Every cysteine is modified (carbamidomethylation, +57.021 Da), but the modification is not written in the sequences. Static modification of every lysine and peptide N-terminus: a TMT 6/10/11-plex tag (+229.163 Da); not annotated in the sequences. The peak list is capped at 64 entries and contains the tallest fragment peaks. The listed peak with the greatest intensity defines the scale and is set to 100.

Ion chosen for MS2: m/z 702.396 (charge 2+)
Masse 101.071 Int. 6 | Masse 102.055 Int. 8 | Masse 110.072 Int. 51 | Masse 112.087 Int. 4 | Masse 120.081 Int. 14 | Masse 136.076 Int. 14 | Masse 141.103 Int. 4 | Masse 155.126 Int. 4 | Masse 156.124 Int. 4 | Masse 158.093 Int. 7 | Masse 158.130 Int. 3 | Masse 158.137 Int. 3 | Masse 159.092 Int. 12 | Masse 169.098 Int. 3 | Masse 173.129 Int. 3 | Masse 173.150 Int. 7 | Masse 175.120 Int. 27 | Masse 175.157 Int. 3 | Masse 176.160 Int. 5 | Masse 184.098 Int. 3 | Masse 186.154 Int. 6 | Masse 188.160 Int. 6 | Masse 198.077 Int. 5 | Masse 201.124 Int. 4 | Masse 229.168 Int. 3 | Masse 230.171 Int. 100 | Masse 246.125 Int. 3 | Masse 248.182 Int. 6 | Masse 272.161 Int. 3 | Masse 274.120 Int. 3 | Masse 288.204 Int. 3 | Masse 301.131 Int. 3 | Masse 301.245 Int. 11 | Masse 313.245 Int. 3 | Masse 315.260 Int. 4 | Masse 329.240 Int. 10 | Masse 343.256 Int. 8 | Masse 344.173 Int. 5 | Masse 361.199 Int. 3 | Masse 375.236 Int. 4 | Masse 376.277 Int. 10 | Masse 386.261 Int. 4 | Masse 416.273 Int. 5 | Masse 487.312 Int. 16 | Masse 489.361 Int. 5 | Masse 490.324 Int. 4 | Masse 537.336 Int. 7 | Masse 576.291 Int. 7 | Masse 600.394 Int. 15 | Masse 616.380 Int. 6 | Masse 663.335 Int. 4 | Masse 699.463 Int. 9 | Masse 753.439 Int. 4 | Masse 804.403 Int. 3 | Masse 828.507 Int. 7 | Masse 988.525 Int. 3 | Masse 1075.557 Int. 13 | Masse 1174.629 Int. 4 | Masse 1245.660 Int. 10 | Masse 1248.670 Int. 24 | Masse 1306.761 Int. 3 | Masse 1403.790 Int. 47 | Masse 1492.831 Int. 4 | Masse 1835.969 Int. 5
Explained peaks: 101.071: Q immonium; 102.055: E immonium; 112.087: R-NH3 immonium; 158.093: y1-NH3; 159.092: W immonium; 175.120: y1; 230.171: cleaved tag; 272.161: int. SAI; 301.245: a1; 329.240: b1; 344.173: y2-NH3; 361.199: y2; 416.273: b2; 487.312: b3; 576.291: y4; 600.394: b4; 699.463: b5; 804.403: y6; 828.507: b6; 988.525: y8; 1075.557: y9; 1403.790: p
Best hit: VSAIVEQSWR [99%]
Chemical formula: C60[13C]4H103N16[15N]O18
Intensity explained: 54%
Species: Homo sapiens

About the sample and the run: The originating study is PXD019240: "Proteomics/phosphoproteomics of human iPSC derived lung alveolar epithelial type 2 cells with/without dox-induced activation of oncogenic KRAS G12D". The sample was sourced from Homo sapiens. Peptides were produced with trypsin as the protease. MS used: Q Exactive HF-X. Charge deconvolution was applied to those fragments whose charge was readable.